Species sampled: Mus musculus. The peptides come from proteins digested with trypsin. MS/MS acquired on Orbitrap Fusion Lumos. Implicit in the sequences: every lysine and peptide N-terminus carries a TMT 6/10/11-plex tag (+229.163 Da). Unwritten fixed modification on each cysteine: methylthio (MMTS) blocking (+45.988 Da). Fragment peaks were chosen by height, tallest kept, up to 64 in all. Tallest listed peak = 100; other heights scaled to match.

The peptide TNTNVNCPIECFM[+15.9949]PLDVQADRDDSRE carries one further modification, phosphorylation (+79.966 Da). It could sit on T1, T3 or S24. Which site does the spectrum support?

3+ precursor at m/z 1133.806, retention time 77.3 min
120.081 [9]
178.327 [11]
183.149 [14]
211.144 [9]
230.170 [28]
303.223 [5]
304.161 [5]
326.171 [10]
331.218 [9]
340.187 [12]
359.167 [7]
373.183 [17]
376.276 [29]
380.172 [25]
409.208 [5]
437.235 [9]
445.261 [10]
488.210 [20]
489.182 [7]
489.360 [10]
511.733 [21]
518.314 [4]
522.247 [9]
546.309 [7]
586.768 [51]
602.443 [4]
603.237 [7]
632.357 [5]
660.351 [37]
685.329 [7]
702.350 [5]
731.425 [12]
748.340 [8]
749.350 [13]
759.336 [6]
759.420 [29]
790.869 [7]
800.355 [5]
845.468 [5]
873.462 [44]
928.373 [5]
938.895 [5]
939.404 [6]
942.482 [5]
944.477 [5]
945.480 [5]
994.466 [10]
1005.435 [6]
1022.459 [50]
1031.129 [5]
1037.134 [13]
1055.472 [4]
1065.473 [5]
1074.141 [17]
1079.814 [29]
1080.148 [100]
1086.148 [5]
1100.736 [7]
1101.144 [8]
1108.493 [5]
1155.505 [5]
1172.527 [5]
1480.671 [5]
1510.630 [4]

It is S24, and not T3, that fits b4+ at 660.351, b6+ at 873.462 and b7+ at 1022.459. S24 accounts for b4+ at 660.351, b6+ at 873.462 and b7+ at 1022.459, which T1 cannot do. The residue carrying it is S24: TNTNVNCPIECFM[+15.9949]PLDVQADRDDS[+79.9663]RE.

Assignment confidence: confident
Matched peaks: 120.081 Imm-F, 183.149 PI-CO internal, 211.144 PI internal, 230.170 cleaved tag, 303.223 a1+, 304.161 y2+, 326.171 PLD internal, 331.218 b1+, 340.187 PIE internal, 373.183 y3-H3PO4+, 380.172 y6-H3PO4++, 445.261 b2+, 488.210 y4-H3PO4+, 489.182 CPIE internal, 518.314 a3+, 546.309 b3+, 586.768 y10-H3PO4++, 603.237 y5-H3PO4+, 632.357 a4+, 660.351 b4+, 731.425 a5+, 749.350 y13-H3PO4++, 759.336 y6-H3PO4+, 759.420 b5+, 845.468 a6+, 873.462 b6+, 994.466 a7+, 1005.435 b7-NH3+, 1022.459 b7+, 1101.144 precursor-H3PO4+++, 1172.527 y10-H3PO4+, 1510.630 b11+